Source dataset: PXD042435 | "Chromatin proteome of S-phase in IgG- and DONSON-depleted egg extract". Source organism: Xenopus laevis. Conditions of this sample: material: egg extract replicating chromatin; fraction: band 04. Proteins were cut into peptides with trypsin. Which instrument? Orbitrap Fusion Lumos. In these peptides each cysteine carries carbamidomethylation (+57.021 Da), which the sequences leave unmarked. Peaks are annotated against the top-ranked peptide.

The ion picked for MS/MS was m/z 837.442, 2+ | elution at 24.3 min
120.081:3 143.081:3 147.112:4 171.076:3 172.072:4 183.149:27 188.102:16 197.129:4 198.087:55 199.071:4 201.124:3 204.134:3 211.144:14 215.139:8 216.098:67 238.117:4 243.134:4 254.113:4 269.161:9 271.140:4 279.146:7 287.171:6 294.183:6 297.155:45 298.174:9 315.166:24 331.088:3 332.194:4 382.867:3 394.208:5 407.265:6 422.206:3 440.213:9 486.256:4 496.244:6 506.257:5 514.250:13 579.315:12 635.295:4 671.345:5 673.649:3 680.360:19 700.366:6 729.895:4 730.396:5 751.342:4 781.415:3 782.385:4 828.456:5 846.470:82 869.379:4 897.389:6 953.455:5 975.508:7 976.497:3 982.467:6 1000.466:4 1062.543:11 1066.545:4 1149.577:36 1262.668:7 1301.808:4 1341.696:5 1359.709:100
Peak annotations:
147.112,y(1) +K
294.183,y(2) +F
407.265,y(3) +L
579.315,y(5) +GD
846.470,y(8) +PGL
975.508,y(9) +E
1062.543,y(10) +S
1149.577,y(11) +S
1262.668,y(12) +L
1359.709,y(13) +P
680.360,y(13)++
729.895,y(14)++ +V
216.098,b(2) +NT
315.166,b(3) +V
828.456,y(8)-H2O
1341.696,y(13)-H2O
198.087,b(2)-H2O
199.071,b(2)-NH3
297.155,b(3)-H2O
394.208,b(4)-H2O
188.102,a(2)
287.171,a(3)
183.149,internal-PL-CO
197.129,internal-VP
201.124,internal-TV
211.144,internal-PL
298.174,internal-TVP
440.213,internal-PGLGD
514.250,internal-PLSSE
120.081,imm(F)
730.396,y(14)++ M+1
Leading candidate: NTVPLSSEPGLGDLFK - 0.99
Mods: none
Elemental formula: C75H120N18O25
Monoisotopic mass: 1672.8672 Da
Share of listed intensity explained: 80%
Backbone bonds with an ion: 11 of 15
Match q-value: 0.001
Protein: Nuclear pore complex protein Nup153 (nup153.S, A0A1L8FSD4)
Protein positions: 696-711
Organism: Xenopus laevis
Observed mass: 1672.869 Da
Probably co-isolated: EIETYHNLLEGGQEDFESSGAGK (3+), giving y(2) 204.134, b(2) 243.134, y(4) 332.194, y(6) 506.257, y(7) 635.295, y(9) 897.389, b(8) 1000.466